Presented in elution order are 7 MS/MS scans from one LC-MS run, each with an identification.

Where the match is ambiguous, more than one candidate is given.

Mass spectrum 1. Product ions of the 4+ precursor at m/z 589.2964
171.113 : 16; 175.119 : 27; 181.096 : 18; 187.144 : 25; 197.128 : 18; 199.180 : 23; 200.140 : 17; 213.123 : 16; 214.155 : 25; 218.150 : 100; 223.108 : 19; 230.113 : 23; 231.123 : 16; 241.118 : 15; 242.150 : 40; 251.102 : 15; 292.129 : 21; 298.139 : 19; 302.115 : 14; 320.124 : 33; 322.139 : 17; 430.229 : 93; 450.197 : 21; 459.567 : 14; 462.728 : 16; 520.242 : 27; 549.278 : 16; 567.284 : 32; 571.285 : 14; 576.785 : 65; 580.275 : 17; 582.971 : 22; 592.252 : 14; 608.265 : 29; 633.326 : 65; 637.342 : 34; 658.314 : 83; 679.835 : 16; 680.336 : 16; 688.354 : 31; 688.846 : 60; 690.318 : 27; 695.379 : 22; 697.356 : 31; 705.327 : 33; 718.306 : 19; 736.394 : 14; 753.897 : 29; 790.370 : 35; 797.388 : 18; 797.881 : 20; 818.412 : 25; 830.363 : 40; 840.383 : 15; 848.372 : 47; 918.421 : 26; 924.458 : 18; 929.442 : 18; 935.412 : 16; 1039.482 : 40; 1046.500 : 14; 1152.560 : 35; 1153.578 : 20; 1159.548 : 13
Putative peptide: TGYQTGPE(me)IQILDNDKHPDAK
How sure: 0.85
Mods: methylation on E8
Calculated mass: 2353.1550 Da
Mass error: +0.6 ppm
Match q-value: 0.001
Explained peaks:
171.113 : 16 unknown; 175.119 : 27 unknown; 181.096 : 18 unknown; 187.144 : 25 unknown; 197.128 : 18 unknown; 199.180 : 23 unknown; 200.140 : 17 y2-H2O; 213.123 : 16 PE(me)-CO internal; 214.155 : 25 IQ-CO internal; 218.150 : 100 y2; 223.108 : 19 PE(me)-H2O internal; 230.113 : 23 QT internal; 231.123 : 16 unknown; 241.118 : 15 PE(me) internal; 242.150 : 40 IQ internal; 251.102 : 15 unknown; 292.129 : 21 YQ internal; 298.139 : 19 GPE(me) internal; 302.115 : 14 unknown; 320.124 : 33 unknown; 322.139 : 17 b3; 430.229 : 93 y4; 450.197 : 21 b4; 459.567 : 14 unknown; 462.728 : 16 y8 2+; 520.242 : 27 y9 2+; 549.278 : 16 y5-H2O; 567.284 : 32 y5; 571.285 : 14 unknown; 576.785 : 65 y10 2+; 580.275 : 17 a6; 582.971 : 22 y15 3+; 592.252 : 14 unknown; 608.265 : 29 b6; 633.326 : 65 y11 2+; 637.342 : 34 unknown; 658.314 : 83 unknown; 679.835 : 16 unknown; 680.336 : 16 unknown; 688.354 : 31 y12-H2O 2+; 688.846 : 60 y12-NH3 2+; 690.318 : 27 unknown; 695.379 : 22 y6; 697.356 : 31 y12 2+; 705.327 : 33 unknown; 718.306 : 19 unknown; 736.394 : 14 unknown; 753.897 : 29 y13 2+; 790.370 : 35 unknown; 797.388 : 18 unknown; 797.881 : 20 unknown; 818.412 : 25 unknown; 830.363 : 40 b8-H2O; 840.383 : 15 unknown; 848.372 : 47 b8; 918.421 : 26 unknown; 924.458 : 18 y8; 929.442 : 18 unknown; 935.412 : 16 unknown; 1039.482 : 40 y9; 1046.500 : 14 unknown; 1152.560 : 35 y10; 1153.578 : 20 unknown; 1159.548 : 13 unknown

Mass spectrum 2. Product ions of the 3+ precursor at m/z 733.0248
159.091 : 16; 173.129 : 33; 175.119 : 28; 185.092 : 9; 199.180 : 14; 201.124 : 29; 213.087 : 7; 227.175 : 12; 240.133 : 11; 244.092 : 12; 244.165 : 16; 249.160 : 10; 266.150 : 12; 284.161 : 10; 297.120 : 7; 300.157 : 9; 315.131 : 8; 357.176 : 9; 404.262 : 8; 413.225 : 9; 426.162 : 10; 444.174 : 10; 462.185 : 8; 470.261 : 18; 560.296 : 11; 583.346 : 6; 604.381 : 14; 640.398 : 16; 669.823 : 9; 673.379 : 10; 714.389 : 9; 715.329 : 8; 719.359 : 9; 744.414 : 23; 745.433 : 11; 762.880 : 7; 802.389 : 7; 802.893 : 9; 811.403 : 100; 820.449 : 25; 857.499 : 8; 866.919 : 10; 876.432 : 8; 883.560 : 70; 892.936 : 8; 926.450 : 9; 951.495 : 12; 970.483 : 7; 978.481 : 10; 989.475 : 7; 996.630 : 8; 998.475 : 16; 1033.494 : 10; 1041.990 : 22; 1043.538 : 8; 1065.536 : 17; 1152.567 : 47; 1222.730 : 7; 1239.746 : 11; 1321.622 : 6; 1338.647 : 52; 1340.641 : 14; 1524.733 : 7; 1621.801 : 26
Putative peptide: ISGSTEPSVWSNMSESLTKR via the M+1 peak
How sure: 0.99
Mods: none
Calculated mass: 2195.0528 Da
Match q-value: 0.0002
Explained peaks:
159.091 : 16 immonium W; 173.129 : 33 a2; 175.119 : 28 y1; 185.092 : 9 PS internal; 199.180 : 14 unknown; 201.124 : 29 b2; 213.087 : 7 unknown; 227.175 : 12 unknown; 240.133 : 11 b3-H2O; 244.092 : 12 unknown; 244.165 : 16 unknown; 249.160 : 10 unknown; 266.150 : 12 PSV-H2O internal; 284.161 : 10 PSV internal; 297.120 : 7 unknown; 300.157 : 9 unknown; 315.131 : 8 unknown; 357.176 : 9 unknown; 404.262 : 8 y3; 413.225 : 9 unknown; 426.162 : 10 unknown; 444.174 : 10 unknown; 462.185 : 8 unknown; 470.261 : 18 unknown; 560.296 : 11 unknown; 583.346 : 6 unknown; 604.381 : 14 y5; 640.398 : 16 unknown; 669.823 : 9 y11 2+; 673.379 : 10 unknown; 714.389 : 9 unknown; 715.329 : 8 unknown; 719.359 : 9 y12 2+; 744.414 : 23 unknown; 745.433 : 11 unknown; 762.880 : 7 y13 2+; 802.389 : 7 unknown; 802.893 : 9 y14-NH3 2+; 811.403 : 100 y14 2+; 820.449 : 25 y7; 857.499 : 8 unknown; 866.919 : 10 y15-H2O 2+; 876.432 : 8 unknown; 883.560 : 70 unknown; 892.936 : 8 unknown; 926.450 : 9 y16 2+; 951.495 : 12 y8; 970.483 : 7 unknown; 978.481 : 10 unknown; 989.475 : 7 y18-H2O 2+; 996.630 : 8 unknown; 998.475 : 16 y18 2+; 1033.494 : 10 unknown; 1041.990 : 22 y19 2+; 1043.538 : 8 unknown; 1065.536 : 17 y9; 1152.567 : 47 y10; 1222.730 : 7 unknown; 1239.746 : 11 unknown; 1321.622 : 6 y11-NH3; 1338.647 : 52 y11; 1340.641 : 14 unknown; 1524.733 : 7 unknown; 1621.801 : 26 y14

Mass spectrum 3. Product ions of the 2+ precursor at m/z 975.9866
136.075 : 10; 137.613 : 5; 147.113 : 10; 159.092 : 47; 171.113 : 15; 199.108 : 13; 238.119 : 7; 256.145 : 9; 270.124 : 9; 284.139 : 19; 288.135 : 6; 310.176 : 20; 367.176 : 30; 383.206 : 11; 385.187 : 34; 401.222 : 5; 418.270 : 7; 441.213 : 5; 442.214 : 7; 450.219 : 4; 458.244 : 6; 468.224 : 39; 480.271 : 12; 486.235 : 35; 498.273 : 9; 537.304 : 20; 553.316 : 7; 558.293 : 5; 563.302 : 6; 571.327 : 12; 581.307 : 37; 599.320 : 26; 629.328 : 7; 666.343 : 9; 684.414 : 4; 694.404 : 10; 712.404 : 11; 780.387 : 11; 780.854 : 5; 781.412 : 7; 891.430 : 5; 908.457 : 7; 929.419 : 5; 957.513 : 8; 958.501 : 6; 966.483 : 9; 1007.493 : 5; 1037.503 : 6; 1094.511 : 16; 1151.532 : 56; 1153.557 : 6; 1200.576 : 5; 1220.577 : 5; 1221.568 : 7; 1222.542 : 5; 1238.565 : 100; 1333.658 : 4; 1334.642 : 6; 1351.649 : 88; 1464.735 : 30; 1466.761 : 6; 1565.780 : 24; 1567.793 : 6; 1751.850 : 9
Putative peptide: TPWTIISGGEQNEGGIYK via the M+1 peak
How sure: 0.99
Mods: none
Calculated mass: 1948.9531 Da
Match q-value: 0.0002
Explained peaks:
136.075 : 10 immonium Y; 137.613 : 5 unknown; 147.113 : 10 y1; 159.092 : 47 immonium W; 171.113 : 15 a2; 199.108 : 13 b2; 238.119 : 7 unknown; 256.145 : 9 PW-CO internal; 270.124 : 9 WT-H2O internal; 284.139 : 19 PW internal; 288.135 : 6 WT internal; 310.176 : 20 y2; 367.176 : 30 b3-H2O; 383.206 : 11 unknown; 385.187 : 34 b3; 401.222 : 5 unknown; 418.270 : 7 unknown; 441.213 : 5 unknown; 442.214 : 7 unknown; 450.219 : 4 unknown; 458.244 : 6 unknown; 468.224 : 39 b4-H2O; 480.271 : 12 unknown; 486.235 : 35 b4; 498.273 : 9 PWTI internal; 537.304 : 20 y5; 553.316 : 7 unknown; 558.293 : 5 unknown; 563.302 : 6 unknown; 571.327 : 12 a5; 581.307 : 37 b5-H2O; 599.320 : 26 b5; 629.328 : 7 unknown; 666.343 : 9 y6; 684.414 : 4 unknown; 694.404 : 10 unknown; 712.404 : 11 b6; 780.387 : 11 y7; 780.854 : 5 unknown; 781.412 : 7 unknown; 891.430 : 5 unknown; 908.457 : 7 unknown; 929.419 : 5 unknown; 957.513 : 8 unknown; 958.501 : 6 unknown; 966.483 : 9 parent-H2O 2+; 1007.493 : 5 unknown; 1037.503 : 6 unknown; 1094.511 : 16 y10; 1151.532 : 56 y11; 1153.557 : 6 b11-NH3; 1200.576 : 5 unknown; 1220.577 : 5 unknown; 1221.568 : 7 unknown; 1222.542 : 5 unknown; 1238.565 : 100 y12; 1333.658 : 4 unknown; 1334.642 : 6 unknown; 1351.649 : 88 y13; 1464.735 : 30 y14; 1466.761 : 6 unknown; 1565.780 : 24 y15; 1567.793 : 6 unknown; 1751.850 : 9 y16

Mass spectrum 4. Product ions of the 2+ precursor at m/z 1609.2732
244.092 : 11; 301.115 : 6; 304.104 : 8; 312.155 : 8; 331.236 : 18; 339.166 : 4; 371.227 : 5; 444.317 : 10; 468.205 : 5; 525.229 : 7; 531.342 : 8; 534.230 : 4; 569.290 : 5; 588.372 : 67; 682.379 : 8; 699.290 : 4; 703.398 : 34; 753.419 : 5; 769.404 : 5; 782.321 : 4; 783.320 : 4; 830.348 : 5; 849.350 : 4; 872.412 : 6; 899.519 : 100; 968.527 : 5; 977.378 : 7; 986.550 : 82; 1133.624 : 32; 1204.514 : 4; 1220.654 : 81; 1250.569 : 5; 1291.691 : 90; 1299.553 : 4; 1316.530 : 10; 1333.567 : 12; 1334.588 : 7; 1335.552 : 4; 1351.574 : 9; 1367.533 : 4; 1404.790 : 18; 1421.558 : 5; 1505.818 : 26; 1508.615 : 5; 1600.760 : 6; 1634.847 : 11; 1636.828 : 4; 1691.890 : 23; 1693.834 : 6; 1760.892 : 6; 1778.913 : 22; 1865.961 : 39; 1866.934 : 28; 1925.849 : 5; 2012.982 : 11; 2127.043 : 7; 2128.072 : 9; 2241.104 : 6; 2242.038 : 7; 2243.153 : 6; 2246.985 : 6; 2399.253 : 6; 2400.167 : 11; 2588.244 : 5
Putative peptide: EINEGSSTGTNNFSSGETIASFSPVDGSLIAK via the M+1 peak
How sure: 0.99
Mods: none
Calculated mass: 3215.5106 Da
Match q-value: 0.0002
Explained peaks:
244.092 : 11 NE internal; 301.115 : 6 NEG internal; 304.104 : 8 unknown; 312.155 : 8 PVD internal; 331.236 : 18 y3; 339.166 : 4 b3-H2O; 371.227 : 5 GSLI internal; 444.317 : 10 y4; 468.205 : 5 b4-H2O; 525.229 : 7 b5-H2O; 531.342 : 8 y5; 534.230 : 4 unknown; 569.290 : 5 PVDGSL internal; 588.372 : 67 y6; 682.379 : 8 unknown; 699.290 : 4 b7-H2O; 703.398 : 34 y7; 753.419 : 5 unknown; 769.404 : 5 unknown; 782.321 : 4 unknown; 783.320 : 4 unknown; 830.348 : 5 unknown; 849.350 : 4 unknown; 872.412 : 6 unknown; 899.519 : 100 y9; 968.527 : 5 y10-H2O; 977.378 : 7 unknown; 986.550 : 82 y10; 1133.624 : 32 y11; 1204.514 : 4 b12; 1220.654 : 81 y12; 1250.569 : 5 unknown; 1291.691 : 90 y13; 1299.553 : 4 unknown; 1316.530 : 10 unknown; 1333.567 : 12 b13-H2O; 1334.588 : 7 unknown; 1335.552 : 4 unknown; 1351.574 : 9 b13; 1367.533 : 4 unknown; 1404.790 : 18 y14; 1421.558 : 5 b14-NH3; 1505.818 : 26 y15; 1508.615 : 5 b15-NH3; 1600.760 : 6 unknown; 1634.847 : 11 y16; 1636.828 : 4 unknown; 1691.890 : 23 y17; 1693.834 : 6 unknown; 1760.892 : 6 y18-H2O; 1778.913 : 22 y18; 1865.961 : 39 y19; 1866.934 : 28 unknown; 1925.849 : 5 b19; 2012.982 : 11 unknown; 2127.043 : 7 y21; 2128.072 : 9 unknown; 2241.104 : 6 y22; 2242.038 : 7 unknown; 2243.153 : 6 unknown; 2246.985 : 6 unknown; 2399.253 : 6 unknown; 2400.167 : 11 unknown; 2588.244 : 5 unknown

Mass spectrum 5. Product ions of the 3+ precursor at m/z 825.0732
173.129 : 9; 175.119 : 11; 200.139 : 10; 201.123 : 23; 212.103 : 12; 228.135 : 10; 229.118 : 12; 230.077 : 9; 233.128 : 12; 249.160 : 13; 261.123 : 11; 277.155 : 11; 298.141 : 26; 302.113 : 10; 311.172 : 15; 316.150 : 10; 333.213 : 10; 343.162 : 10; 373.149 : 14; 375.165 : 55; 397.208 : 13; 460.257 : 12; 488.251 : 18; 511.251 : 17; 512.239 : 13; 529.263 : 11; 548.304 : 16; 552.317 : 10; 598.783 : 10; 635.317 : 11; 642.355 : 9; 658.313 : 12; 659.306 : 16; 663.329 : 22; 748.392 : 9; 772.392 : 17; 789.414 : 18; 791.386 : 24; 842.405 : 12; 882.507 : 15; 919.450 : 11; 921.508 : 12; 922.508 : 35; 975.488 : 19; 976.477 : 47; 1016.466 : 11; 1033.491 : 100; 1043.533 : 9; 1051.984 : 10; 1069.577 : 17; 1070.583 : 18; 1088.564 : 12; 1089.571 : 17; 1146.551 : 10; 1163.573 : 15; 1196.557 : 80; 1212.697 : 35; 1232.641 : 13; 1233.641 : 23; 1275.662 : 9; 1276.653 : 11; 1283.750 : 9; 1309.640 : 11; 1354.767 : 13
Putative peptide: ISVDNLFPYNIYGGQQDNTSVK via the M+1 peak
How sure: 0.98
Mods: none
Calculated mass: 2471.1969 Da
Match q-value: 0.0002
Explained peaks:
173.129 : 9 a2; 175.119 : 11 unknown; 200.139 : 10 NL-CO internal; 201.123 : 23 b2; 212.103 : 12 unknown; 228.135 : 10 NL internal; 229.118 : 12 unknown; 230.077 : 9 DN internal; 233.128 : 12 PY-CO internal; 249.160 : 13 IY-CO internal; 261.123 : 11 PY internal; 277.155 : 11 IY internal; 298.141 : 26 unknown; 302.113 : 10 unknown; 311.172 : 15 unknown; 316.150 : 10 unknown; 333.213 : 10 y3; 343.162 : 10 DNL internal; 373.149 : 14 unknown; 375.165 : 55 PYN internal; 397.208 : 13 b4-H2O; 460.257 : 12 unknown; 488.251 : 18 PYNI internal; 511.251 : 17 b5-H2O; 512.239 : 13 b5-NH3; 529.263 : 11 b5; 548.304 : 16 y5; 552.317 : 10 unknown; 598.783 : 10 y11 2+; 635.317 : 11 unknown; 642.355 : 9 b6; 658.313 : 12 unknown; 659.306 : 16 unknown; 663.329 : 22 y6; 748.392 : 9 unknown; 772.392 : 17 b7-NH3; 789.414 : 18 b7; 791.386 : 24 y7; 842.405 : 12 y15 2+; 882.507 : 15 unknown; 919.450 : 11 y8; 921.508 : 12 unknown; 922.508 : 35 unknown; 975.488 : 19 unknown; 976.477 : 47 y9; 1016.466 : 11 y10-NH3; 1033.491 : 100 y10; 1043.533 : 9 unknown; 1051.984 : 10 unknown; 1069.577 : 17 unknown; 1070.583 : 18 unknown; 1088.564 : 12 unknown; 1089.571 : 17 unknown; 1146.551 : 10 b10-NH3; 1163.573 : 15 b10; 1196.557 : 80 y11; 1212.697 : 35 unknown; 1232.641 : 13 unknown; 1233.641 : 23 unknown; 1275.662 : 9 unknown; 1276.653 : 11 b11; 1283.750 : 9 unknown; 1309.640 : 11 y12; 1354.767 : 13 unknown

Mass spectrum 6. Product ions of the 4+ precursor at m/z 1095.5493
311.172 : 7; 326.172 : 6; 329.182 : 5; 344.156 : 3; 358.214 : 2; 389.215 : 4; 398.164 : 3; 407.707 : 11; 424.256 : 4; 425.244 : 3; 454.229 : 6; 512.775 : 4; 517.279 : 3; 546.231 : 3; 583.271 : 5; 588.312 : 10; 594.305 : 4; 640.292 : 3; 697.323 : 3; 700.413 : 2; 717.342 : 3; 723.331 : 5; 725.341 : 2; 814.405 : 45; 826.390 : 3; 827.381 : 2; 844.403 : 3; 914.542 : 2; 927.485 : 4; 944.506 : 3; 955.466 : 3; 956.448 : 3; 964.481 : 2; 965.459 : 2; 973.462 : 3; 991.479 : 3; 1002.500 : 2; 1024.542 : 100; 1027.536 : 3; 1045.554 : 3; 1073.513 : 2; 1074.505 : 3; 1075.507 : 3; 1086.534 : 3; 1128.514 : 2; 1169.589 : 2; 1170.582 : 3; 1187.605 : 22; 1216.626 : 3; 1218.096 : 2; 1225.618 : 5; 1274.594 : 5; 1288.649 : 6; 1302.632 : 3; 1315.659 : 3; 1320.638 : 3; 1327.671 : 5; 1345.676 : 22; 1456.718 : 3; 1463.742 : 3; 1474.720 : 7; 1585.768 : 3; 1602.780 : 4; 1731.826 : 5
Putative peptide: QVTIGDETFTLDKPFLVMATQNPVEQEGTYPLPEAQVDR via the M+2 peak
How sure: 0.90
Mods: none
Calculated mass: 4376.1522 Da
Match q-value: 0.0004
Explained peaks:
311.172 : 7 b3-H2O; 326.172 : 6 PVE internal; 329.182 : 5 b3; 344.156 : 3 TQN internal; 358.214 : 2 PFL internal; 389.215 : 4 y3; 398.164 : 3 unknown; 407.707 : 11 y7 2+; 424.256 : 4 b4-H2O; 425.244 : 3 b4-NH3; 454.229 : 6 PVEQ internal; 512.775 : 4 y9 2+; 517.279 : 3 y4; 546.231 : 3 unknown; 583.271 : 5 PVEQE internal; 588.312 : 10 y5; 594.305 : 4 y10 2+; 640.292 : 3 PVEQEG internal; 697.323 : 3 unknown; 700.413 : 2 unknown; 717.342 : 3 unknown; 723.331 : 5 unknown; 725.341 : 2 b7-H2O; 814.405 : 45 y7; 826.390 : 3 b8-H2O; 827.381 : 2 b8-NH3; 844.403 : 3 b8; 914.542 : 2 unknown; 927.485 : 4 y8; 944.506 : 3 unknown; 955.466 : 3 y17-H2O 2+; 956.448 : 3 unknown; 964.481 : 2 y17 2+; 965.459 : 2 unknown; 973.462 : 3 b9-H2O; 991.479 : 3 b9; 1002.500 : 2 unknown; 1024.542 : 100 y9; 1027.536 : 3 unknown; 1045.554 : 3 unknown; 1073.513 : 2 unknown; 1074.505 : 3 b10-H2O; 1075.507 : 3 b10-NH3; 1086.534 : 3 unknown; 1128.514 : 2 unknown; 1169.589 : 2 y10-H2O; 1170.582 : 3 y10-NH3; 1187.605 : 22 y10; 1216.626 : 3 b22-H2O 2+; 1218.096 : 2 unknown; 1225.618 : 5 b22 2+; 1274.594 : 5 unknown; 1288.649 : 6 y11; 1302.632 : 3 b12-H2O; 1315.659 : 3 unknown; 1320.638 : 3 b12; 1327.671 : 5 y12-H2O; 1345.676 : 22 y12; 1456.718 : 3 y13-H2O; 1463.742 : 3 unknown; 1474.720 : 7 y13; 1585.768 : 3 y14-NH3; 1602.780 : 4 y14; 1731.826 : 5 y15

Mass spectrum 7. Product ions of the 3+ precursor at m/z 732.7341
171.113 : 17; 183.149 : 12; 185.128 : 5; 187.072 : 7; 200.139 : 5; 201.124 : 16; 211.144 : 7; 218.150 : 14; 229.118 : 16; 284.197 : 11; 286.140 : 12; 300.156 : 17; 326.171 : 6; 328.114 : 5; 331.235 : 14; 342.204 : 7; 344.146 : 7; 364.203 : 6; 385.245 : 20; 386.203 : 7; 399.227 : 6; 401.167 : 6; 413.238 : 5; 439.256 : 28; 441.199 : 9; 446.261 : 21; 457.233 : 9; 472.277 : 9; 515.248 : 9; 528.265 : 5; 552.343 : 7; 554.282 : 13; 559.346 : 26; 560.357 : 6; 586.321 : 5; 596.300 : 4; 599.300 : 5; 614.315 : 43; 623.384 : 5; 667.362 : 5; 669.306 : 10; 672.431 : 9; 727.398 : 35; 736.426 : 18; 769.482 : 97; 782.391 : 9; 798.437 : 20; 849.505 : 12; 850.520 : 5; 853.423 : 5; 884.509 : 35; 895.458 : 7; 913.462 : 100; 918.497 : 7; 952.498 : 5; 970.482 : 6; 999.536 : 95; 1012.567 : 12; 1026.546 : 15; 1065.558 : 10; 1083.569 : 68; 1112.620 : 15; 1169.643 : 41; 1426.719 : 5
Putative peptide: KAADEVLADLGIDDPILDIAK via the M+1 peak
How sure: 0.99
Mods: none
Calculated mass: 2194.1733 Da
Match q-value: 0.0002
Explained peaks:
171.113 : 17 LG internal; 183.149 : 12 PI-CO internal; 185.128 : 5 LA internal; 187.072 : 7 AD internal; 200.139 : 5 b2; 201.124 : 16 y2-NH3; 211.144 : 7 PI internal; 218.150 : 14 y2; 229.118 : 16 EV internal; 284.197 : 11 VLA internal; 286.140 : 12 DLG internal; 300.156 : 17 LAD internal; 326.171 : 6 DPI internal; 328.114 : 5 DDP internal; 331.235 : 14 y3; 342.204 : 7 EVL internal; 344.146 : 7 DEV internal; 364.203 : 6 b7 2+; 385.245 : 20 y7 2+; 386.203 : 7 b4; 399.227 : 6 VLAD internal; 401.167 : 6 GIDD internal; 413.238 : 5 EVLA internal; 439.256 : 28 DPIL internal; 441.199 : 9 IDDP internal; 446.261 : 21 y4; 457.233 : 9 b9 2+; 472.277 : 9 unknown; 515.248 : 9 b5; 528.265 : 5 unknown; 552.343 : 7 PILDI internal; 554.282 : 13 unknown; 559.346 : 26 y5; 560.357 : 6 unknown; 586.321 : 5 a6; 596.300 : 4 b6-H2O; 599.300 : 5 unknown; 614.315 : 43 b6; 623.384 : 5 unknown; 667.362 : 5 unknown; 669.306 : 10 unknown; 672.431 : 9 y6; 727.398 : 35 b7; 736.426 : 18 unknown; 769.482 : 97 y7; 782.391 : 9 unknown; 798.437 : 20 b8; 849.505 : 12 unknown; 850.520 : 5 unknown; 853.423 : 5 unknown; 884.509 : 35 y8; 895.458 : 7 b9-H2O; 913.462 : 100 b9; 918.497 : 7 unknown; 952.498 : 5 unknown; 970.482 : 6 unknown; 999.536 : 95 y9; 1012.567 : 12 unknown; 1026.546 : 15 b10; 1065.558 : 10 b11-H2O; 1083.569 : 68 b11; 1112.620 : 15 y10; 1169.643 : 41 y11; 1426.719 : 5 b14

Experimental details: Sample source (organism): Maribacter sp. MAR_2009_72. Sample details: strain: MAR_2009_72 (DSM 29384); material: cells; medium: HaHa_100V with 0.3 g/L casamino acids; treatment: galactose; dose: 2 g/L; time: harvest at OD600 0.25. Proteins were digested with trypsin. Peptides were fragmented with HCD and the spectra were recorded on Q Exactive HF.